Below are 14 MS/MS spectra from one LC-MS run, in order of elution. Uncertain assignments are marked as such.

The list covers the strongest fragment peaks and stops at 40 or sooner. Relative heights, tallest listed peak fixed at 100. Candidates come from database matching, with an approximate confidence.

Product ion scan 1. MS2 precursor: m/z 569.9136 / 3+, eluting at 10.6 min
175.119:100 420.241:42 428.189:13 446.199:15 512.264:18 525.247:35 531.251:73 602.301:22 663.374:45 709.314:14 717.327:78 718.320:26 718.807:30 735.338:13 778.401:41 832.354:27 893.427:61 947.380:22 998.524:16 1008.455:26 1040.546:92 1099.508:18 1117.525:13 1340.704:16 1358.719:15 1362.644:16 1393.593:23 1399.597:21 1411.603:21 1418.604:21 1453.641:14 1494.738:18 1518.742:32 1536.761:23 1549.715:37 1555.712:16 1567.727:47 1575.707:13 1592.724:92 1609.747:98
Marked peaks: 175.119 y1, 717.327 y6-H3PO4, 893.427 b5, 663.374 b3, 778.401 b4, 832.354 y7-H3PO4, 718.320 b10-H3PO4^2, 1008.455 b6, 602.301 y5-H3PO4, 947.380 y8-H3PO4, 446.199 y4-H3PO4
Putative IDs:
  (+304.21)-RSDDDDRSS(+79.97)DR [weak]
  (+304.21)-RSDDDDRS(+79.97)SDR [weak]

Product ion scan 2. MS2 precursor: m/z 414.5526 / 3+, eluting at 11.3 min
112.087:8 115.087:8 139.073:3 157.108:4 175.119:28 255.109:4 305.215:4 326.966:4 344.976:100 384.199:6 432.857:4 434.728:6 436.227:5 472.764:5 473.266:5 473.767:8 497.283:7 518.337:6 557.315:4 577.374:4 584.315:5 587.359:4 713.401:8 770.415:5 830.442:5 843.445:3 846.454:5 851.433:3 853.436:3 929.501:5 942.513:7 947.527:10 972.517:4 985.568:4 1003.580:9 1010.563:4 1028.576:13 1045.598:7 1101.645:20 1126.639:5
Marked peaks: 175.119 y1, 112.087 Imm-R-NH3, 518.337 b2, 587.359 b3-H3PO4, 557.315 y4, 305.215 intact tag, 157.108 y1-H2O
Putative IDs:
  (+304.21)-GRS(+79.97)PERR [strong]

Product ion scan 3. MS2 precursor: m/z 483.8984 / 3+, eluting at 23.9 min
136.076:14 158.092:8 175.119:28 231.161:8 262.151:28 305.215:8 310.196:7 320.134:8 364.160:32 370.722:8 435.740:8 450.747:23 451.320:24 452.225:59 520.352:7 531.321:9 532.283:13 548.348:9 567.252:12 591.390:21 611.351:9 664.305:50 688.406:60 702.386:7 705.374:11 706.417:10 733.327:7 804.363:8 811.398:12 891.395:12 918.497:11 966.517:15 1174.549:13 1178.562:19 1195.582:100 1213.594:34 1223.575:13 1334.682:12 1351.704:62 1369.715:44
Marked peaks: 688.406 b4-H3PO4, 452.225 y3, 664.305 y5, 175.119 y1, 450.747 b6-H3PO4^2, 591.390 a3, 136.076 Imm-Y, 532.283 b7-H3PO4^2, 567.252 y4, 891.395 y8-H3PO4, 548.348 b2, 531.321 b2-NH3, 231.161 b1^2, 804.363 y7-H3PO4, 158.092 y1-NH3, 305.215 intact tag, 310.196 b3^2, 520.352 a2, 733.327 y6-H3PO4
Putative IDs:
  (+304.21)-RSAS(+79.97)PDYNR [very strong]

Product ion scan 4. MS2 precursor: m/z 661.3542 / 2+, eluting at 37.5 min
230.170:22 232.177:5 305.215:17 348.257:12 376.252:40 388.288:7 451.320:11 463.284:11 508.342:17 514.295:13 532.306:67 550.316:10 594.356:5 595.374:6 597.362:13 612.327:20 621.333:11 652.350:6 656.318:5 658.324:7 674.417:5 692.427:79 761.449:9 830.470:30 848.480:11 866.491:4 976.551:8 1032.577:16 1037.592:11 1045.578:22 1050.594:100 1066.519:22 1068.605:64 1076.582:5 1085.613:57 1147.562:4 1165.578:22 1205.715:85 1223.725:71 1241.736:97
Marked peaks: 692.427 y4, 532.306 b3-H3PO4, 376.252 b1, 508.342 y2, 305.215 intact tag, 348.257 a1, 463.284 b2, 848.480 y6-H3PO4, 451.320 y1, 761.449 y5-H3PO4, 595.374 y3, 652.350 precursor-H2O^2, 674.417 y4-H2O
Putative IDs:
  (+304.21)-ASS(+79.97)PSGK(+304.21) [very strong]

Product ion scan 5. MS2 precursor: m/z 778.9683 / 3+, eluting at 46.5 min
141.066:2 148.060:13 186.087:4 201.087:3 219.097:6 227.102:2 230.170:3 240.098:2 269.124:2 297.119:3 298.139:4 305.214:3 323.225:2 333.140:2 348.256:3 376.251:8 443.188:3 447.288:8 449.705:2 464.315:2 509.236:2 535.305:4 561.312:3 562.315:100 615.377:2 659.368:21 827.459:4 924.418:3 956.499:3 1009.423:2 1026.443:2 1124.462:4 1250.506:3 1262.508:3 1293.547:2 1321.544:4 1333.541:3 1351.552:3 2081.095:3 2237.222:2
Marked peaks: 562.315 b2, 305.214 intact tag
Putative IDs:
  (+304.21)-EQENMDDT(+79.97)NS(+79.97)EQQFR [weak]

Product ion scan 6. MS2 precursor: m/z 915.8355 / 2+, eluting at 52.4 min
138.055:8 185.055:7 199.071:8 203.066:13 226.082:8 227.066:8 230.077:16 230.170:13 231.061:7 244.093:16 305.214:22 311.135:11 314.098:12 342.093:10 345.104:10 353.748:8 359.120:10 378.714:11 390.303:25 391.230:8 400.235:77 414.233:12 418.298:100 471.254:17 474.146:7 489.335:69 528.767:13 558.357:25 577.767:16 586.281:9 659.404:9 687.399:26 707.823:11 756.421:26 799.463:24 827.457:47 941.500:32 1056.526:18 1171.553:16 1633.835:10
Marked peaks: 418.298 b1, 489.335 b2, 687.399 b4-H3PO4, 558.357 b3-H3PO4, 390.303 a1, 305.214 intact tag, 203.066 y2-H3PO4, 345.104 internal NDD, 359.120 internal DNE, 474.146 internal DDNE
Putative IDs:
  (+304.21)-LAS(+79.97)ESANDDNEDS(+79.97) [moderate]
  (+304.21)-LAS(+79.97)ES(+79.97)ANDDNEDS [very weak]

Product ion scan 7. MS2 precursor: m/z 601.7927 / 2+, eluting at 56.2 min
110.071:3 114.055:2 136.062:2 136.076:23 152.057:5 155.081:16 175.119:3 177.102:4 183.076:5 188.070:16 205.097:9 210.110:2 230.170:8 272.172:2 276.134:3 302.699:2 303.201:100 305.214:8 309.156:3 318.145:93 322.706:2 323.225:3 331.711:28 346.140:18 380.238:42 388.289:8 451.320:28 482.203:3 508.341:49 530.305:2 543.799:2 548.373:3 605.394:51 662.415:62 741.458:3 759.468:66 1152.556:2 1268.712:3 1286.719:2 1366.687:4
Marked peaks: 318.145 internal YPG, 759.468 y5, 662.415 y4, 605.394 y3, 508.341 y2, 380.238 y5^2, 331.711 y4^2, 451.320 y1, 136.076 Imm-Y, 346.140 b3-H3PO4, 155.081 internal PG, 305.214 intact tag, 183.076 b2-H3PO4, 309.156 internal PGPG, 114.055 b1
Putative IDs:
  (+42.01)-AS(+79.97)YPGPGK(+304.21) [very strong]

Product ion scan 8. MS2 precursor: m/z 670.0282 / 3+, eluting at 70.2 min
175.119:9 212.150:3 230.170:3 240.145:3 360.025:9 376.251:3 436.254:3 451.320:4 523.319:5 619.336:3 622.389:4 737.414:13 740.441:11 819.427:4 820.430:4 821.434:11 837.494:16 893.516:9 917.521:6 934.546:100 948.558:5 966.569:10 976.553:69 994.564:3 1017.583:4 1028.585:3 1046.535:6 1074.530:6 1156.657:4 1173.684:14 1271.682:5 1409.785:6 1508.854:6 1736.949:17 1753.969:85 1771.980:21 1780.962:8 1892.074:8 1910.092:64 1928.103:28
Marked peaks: 934.546 y9, 976.553 b6-H3PO4, 837.494 y8, 1173.684 y11-H3PO4, 737.414 b4, 740.441 y7, 175.119 y1, 893.516 b5, 917.521 y9-NH3, 1409.785 b11-H3PO4, 1046.535 a6, 1074.530 b6, 1508.854 b12-H3PO4, 523.319 b2, 622.389 b3, 1017.583 y10-H3PO4, 376.251 b1, 436.254 internal PPAAV
Putative IDs:
  (+304.21)-AFVDRT(+79.97)PPPAAVVQR [very strong]

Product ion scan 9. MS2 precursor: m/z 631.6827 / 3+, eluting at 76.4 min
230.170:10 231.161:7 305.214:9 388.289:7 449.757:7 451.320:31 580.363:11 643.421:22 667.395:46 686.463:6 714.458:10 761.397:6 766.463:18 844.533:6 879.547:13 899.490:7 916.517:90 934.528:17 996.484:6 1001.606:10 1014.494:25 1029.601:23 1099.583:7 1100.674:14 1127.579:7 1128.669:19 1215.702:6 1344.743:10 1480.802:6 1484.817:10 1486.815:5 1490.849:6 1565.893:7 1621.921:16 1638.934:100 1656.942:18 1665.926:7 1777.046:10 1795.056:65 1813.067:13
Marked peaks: 916.517 b6-H3PO4, 667.395 y3, 451.320 y1, 1014.494 b6, 1029.601 b7-H3PO4, 643.421 b3-H3PO4, 1128.669 b8-H3PO4, 766.463 y4, 879.547 y5, 580.363 y2, 1344.743 b10-H3PO4, 714.458 b4-H3PO4, 305.214 intact tag, 1099.583 a7, 1127.579 b7, 231.161 b1^2, 1215.702 b9-H3PO4, 996.484 b6-H2O
Putative IDs:
  (+304.21)-RLS(+79.97)ASDIVSEK(+304.21) [strong]
  (+304.21)-RLSAS(+79.97)DIVSEK(+304.21) [very weak]

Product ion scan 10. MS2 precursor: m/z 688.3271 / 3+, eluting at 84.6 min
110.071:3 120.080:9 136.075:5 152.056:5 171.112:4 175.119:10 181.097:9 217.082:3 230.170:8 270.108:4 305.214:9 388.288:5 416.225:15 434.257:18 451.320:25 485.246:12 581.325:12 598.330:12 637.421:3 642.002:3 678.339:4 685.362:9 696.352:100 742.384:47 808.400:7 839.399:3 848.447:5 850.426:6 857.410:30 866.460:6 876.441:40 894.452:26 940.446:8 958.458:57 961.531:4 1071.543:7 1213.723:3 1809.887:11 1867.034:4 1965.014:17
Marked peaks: 696.352 b3, 958.458 y10-H3PO4, 742.384 y8-H3PO4, 876.441 b5-H2O, 857.410 y9-H3PO4, 894.452 b5, 434.257 b1, 416.225 y4, 581.325 b2, 598.330 y6-H3PO4, 485.246 y5-H3PO4, 175.119 y1, 305.214 intact tag, 120.080 Imm-F, 685.362 y7-H3PO4, 1071.543 y11-H3PO4, 866.460 a5, 678.339 b3-H2O, 217.082 internal TD
Putative IDs:
  (+304.21)-EFDPTITDGSLS(+79.97)GPSR [strong]

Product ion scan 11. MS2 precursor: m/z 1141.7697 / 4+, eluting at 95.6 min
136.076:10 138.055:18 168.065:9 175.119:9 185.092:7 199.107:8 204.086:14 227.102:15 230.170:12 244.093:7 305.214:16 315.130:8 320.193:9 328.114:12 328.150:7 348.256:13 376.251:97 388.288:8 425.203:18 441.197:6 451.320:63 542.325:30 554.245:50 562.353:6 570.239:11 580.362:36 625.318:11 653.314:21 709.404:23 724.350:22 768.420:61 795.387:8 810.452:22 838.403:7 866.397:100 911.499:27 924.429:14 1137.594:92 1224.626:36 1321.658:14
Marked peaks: 866.397 b5, 376.251 b1, 1137.594 y7, 451.320 y1, 768.420 b5-H3PO4, 554.245 internal PPTEE, 1224.626 y8, 580.362 y2, 542.325 b3-H3PO4, 911.499 y5, 709.404 y3, 810.452 y4, 653.314 internal PPTEEV, 425.203 internal EPPT, 305.214 intact tag, 227.102 internal PE, 1321.658 b10-H3PO4, 348.256 a1, 328.114 internal PDD, 570.239 internal PDDLE, 315.130 internal AQD, 199.107 internal PT, 838.403 a5, 328.150 internal PTE, 185.092 internal SP, 244.093 internal QD, 441.197 internal PDDL, 562.353 y2-H2O
Putative IDs:
  (+304.21)-APS(+79.97)PEPPTEEVAAETNST(+79.97)PDDLEAQDALSPETTEEK(+304.21) [weak]
  (+304.21)-APS(+79.97)PEPPTEEVAAETNS(+79.97)TPDDLEAQDALSPETTEEK(+304.21) [very weak]
  (+304.21)-APS(+79.97)PEPPTEEVAAET(+79.97)NSTPDDLEAQDALSPETTEEK(+304.21) [very weak]

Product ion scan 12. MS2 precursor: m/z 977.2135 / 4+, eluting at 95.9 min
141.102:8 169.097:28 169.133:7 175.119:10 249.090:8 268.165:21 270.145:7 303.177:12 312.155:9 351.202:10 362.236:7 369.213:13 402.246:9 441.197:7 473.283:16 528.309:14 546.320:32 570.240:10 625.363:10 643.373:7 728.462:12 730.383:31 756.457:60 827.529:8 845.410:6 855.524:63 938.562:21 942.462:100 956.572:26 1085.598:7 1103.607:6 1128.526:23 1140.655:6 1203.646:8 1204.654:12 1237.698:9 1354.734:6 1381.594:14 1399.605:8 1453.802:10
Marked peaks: 942.462 y8, 855.524 b6, 756.457 b5, 546.320 b3, 730.383 y6, 169.097 internal PA, 956.572 b7, 1128.526 y10, 268.165 internal PAV, 938.562 b7-H2O, 473.283 y4, 528.309 b3-H2O, 369.213 internal TPAV, 303.177 y2, 1204.654 b9, 728.462 a5, 625.363 b4-H2O, 1453.802 b12-H2O, 570.240 internal PVDEE, 175.119 y1, 312.155 internal PVD, 402.246 y3, 141.102 internal PA-CO, 827.529 a6, 249.090 internal TM(+15.99), 1399.605 y13-H3PO4, 362.236 b1, 643.373 b4, 441.197 internal PVDE, 1085.598 b8-H2O, 270.145 internal TPA, 1354.734 b11-H2O, 845.410 y7, 1140.655 b9-CH4SO, 1103.607 b8
Putative IDs:
  (+304.21)-GPSPLVTM(+15.99)TPAVPAVTPVDEESS(+79.97)DGEPDQEAVQR [very weak]
  (+304.21)-GPSPLVTM(+15.99)TPAVPAVTPVDEES(+79.97)SDGEPDQEAVQR [very weak]
  (+304.21)-GPSPLVTM(+15.99)T(+79.97)PAVPAVTPVDEESSDGEPDQEAVQR [very weak]
  (+304.21)-GPSPLVTM(+15.99)TPAVPAVT(+79.97)PVDEESSDGEPDQEAVQR [very weak]

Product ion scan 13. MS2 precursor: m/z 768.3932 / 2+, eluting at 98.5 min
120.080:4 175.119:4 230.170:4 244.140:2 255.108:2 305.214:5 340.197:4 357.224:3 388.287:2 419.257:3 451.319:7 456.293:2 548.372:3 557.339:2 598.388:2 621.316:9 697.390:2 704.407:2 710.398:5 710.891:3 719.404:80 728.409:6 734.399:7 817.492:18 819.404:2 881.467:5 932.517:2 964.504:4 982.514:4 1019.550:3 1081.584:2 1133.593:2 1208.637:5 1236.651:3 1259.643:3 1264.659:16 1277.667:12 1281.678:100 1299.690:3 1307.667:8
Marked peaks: 719.404 precursor-H3PO4^2, 817.492 y7-H3PO4, 621.316 b3, 734.399 b4, 305.214 intact tag, 881.467 b5, 120.080 Imm-F, 982.514 b6, 964.504 b6-H2O, 175.119 y1, 1019.550 y9-H3PO4, 419.257 b1, 357.224 y3-H3PO4, 704.407 y6-H3PO4, 557.339 y5-H3PO4, 1081.584 b7, 932.517 y8-H3PO4, 244.140 y2-H3PO4, 456.293 y4-H3PO4
Putative IDs:
  (+304.21)-NSDLFTVLS(+79.97)R [very strong]

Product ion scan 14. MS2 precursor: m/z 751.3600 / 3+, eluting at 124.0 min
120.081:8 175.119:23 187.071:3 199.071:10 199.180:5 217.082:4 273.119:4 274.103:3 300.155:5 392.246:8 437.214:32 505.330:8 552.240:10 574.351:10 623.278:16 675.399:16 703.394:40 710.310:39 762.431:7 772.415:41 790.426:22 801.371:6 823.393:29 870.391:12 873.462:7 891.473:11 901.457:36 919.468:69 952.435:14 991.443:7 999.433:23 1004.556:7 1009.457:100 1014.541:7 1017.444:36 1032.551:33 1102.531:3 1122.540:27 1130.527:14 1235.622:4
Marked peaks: 1009.457 y9, 919.468 b6-H3PO4, 703.394 b4-H3PO4, 710.310 y6, 1017.444 b6, 1032.551 b7-H3PO4, 437.214 y3, 823.393 y7, 1122.540 y10, 175.119 y1, 999.433 b6-H2O, 790.426 b5-H3PO4, 623.278 y5, 952.435 y8, 1130.527 b7, 870.391 b5-H2O, 552.240 y4, 199.071 internal ES-H2O, 574.351 b3-H3PO4, 505.330 b2, 392.246 b1, 120.081 Imm-F, 991.443 y9-H2O, 801.371 b4, 300.155 internal IGE, 1235.622 y11, 273.119 y2-NH3, 217.082 internal ES, 187.071 internal GE, 274.103 internal SAD, 1102.531 a7
Putative IDs:
  (+304.21)-SLS(+79.97)ESELIGELSADFDR [very strong]

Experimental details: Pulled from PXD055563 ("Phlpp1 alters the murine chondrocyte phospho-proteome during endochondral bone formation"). Sample: Mus musculus. The protease used was trypsin. Mass spectrometer used: Orbitrap Fusion Lumos.